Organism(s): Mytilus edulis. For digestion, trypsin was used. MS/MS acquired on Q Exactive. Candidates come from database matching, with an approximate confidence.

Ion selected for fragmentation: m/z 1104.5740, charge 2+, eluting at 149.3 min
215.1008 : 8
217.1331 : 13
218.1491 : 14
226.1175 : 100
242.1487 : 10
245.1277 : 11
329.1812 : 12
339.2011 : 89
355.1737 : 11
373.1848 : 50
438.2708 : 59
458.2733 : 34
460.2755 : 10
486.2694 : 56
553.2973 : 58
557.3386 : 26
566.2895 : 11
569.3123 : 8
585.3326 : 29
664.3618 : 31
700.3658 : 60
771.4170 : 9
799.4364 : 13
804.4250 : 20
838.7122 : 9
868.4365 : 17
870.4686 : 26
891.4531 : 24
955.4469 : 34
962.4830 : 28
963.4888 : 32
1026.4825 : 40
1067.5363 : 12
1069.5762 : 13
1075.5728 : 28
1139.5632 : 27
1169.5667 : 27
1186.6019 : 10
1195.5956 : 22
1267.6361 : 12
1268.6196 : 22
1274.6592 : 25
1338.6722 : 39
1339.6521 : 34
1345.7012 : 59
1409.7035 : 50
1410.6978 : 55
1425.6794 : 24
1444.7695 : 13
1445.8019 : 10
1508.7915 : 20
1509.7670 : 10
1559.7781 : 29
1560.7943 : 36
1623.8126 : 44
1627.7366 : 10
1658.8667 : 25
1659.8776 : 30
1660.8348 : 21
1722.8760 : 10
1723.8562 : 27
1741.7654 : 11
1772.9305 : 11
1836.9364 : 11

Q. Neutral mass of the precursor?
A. 2207.133 Da = 2 × (m/z − 1.00728).

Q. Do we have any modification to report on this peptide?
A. Yes, namely oxidation on M15.

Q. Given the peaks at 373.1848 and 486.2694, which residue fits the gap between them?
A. Observed difference: 113.0846. Matching residue: leucine or isoleucine (L/I). Residue mass: 113.0841.

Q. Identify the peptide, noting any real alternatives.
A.
1. FPQLVDVAAQIASGM(ox)GFLEAK - 0.99

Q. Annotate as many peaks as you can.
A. int PQL 339.2011, b6 700.3658, int PQLV 438.2708, y14-CH4SO 1345.7012, int PQLVD 553.2973, b4 486.2694, y14 iso1 1410.6978, b3 373.1848, y14 1409.7035, y16 1623.8126, y10 1026.4825, y13 1338.6722, y9 955.4469, a4 458.2733, y6 664.3618, y17-CH4SO iso1 1659.8776, b5 585.3326, y11-CH4SO 1075.5728, y11 1139.5632, a5 557.3386, b8 870.4686, y17-CH4SO 1658.8667, y9-CH4SO 891.4531, y15 1508.7915, y8-CH4SO 804.4250, y8 868.4365, y2 218.1491, b10 1069.5762, a2 217.1331, b7 799.4364, y15-CH4SO 1444.7695, y3-H2O 329.1812, y12 1267.6361, b2 245.1277, b3-H2O 355.1737, int VAA 242.1487, y17 1722.8760, y4 460.2755